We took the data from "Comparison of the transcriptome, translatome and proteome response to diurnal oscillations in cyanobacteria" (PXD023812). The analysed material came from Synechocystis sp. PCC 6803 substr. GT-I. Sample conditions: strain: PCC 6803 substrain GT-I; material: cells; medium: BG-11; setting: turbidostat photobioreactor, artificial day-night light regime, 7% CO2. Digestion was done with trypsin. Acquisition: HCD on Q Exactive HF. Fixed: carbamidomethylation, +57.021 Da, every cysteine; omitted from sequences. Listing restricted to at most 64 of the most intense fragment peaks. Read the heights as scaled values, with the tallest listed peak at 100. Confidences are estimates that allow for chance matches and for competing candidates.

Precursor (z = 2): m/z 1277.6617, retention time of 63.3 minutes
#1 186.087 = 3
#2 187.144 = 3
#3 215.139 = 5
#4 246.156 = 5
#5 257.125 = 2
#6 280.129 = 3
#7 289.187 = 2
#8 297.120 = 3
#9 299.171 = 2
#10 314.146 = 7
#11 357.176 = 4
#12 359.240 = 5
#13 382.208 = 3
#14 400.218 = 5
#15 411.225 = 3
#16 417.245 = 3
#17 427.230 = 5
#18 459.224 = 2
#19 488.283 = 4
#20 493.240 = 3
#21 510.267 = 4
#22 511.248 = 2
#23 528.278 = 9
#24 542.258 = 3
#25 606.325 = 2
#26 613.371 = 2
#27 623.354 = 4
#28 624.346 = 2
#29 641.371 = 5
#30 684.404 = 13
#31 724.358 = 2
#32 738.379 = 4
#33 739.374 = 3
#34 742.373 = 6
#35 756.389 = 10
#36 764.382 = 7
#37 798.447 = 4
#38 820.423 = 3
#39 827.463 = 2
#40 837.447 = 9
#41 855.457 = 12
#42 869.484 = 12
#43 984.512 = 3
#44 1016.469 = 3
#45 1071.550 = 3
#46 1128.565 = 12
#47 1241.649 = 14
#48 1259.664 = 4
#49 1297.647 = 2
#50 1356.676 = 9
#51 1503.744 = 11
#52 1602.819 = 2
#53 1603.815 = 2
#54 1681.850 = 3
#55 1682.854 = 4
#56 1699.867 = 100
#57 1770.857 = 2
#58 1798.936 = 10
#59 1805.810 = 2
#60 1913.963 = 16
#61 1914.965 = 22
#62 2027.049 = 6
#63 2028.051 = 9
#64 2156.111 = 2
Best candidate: TLGQQIDVPVFDLGSDANPVEIAR
Match probability: 0.99
Close rivals: none close
PTMs: none
Formula: C112H180N30O38
Precursor error: +0.5 ppm
Matched intensity: 85%
Bonds covered: 19 of 23
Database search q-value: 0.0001
Source protein: Signal recognition particle protein (ffh, P74214)
Residues: 149-172
Observed mass: 2553.309 Da
Identified fragments: y2 (246.156); y3 (359.240); y4 (488.283); y6 (684.404); y7 (798.447); y8 (869.484); y9 (984.512); y10 (1071.550); y11 (1128.565); y12 (1241.649); y13 (1356.676); y14 (1503.744); y15 (1602.819); y16 (1699.867); y17 (1798.936); y18 (1913.963); y19 (2027.049); b2 (215.139); b4 (400.218); b5 (528.278); b7 (756.389); b8 (855.457); y16-H2O (1681.850); y16-NH3 (1682.854); b4-H2O (382.208); b5-H2O (510.267); b5-NH3 (511.248); b6-H2O (623.354); b7-H2O (738.379); b8-H2O (837.447); a2 (187.144); a8 (827.463); internal GQ (186.087); internal QQ (257.125); internal LGQ (299.171); internal GQQ (314.146); internal QID (357.176); internal DVPV (411.225); internal LGQQ (427.230); internal PVFD (459.224); y15 isotope (1603.815); y18 isotope (1914.965); y19 isotope (2028.051)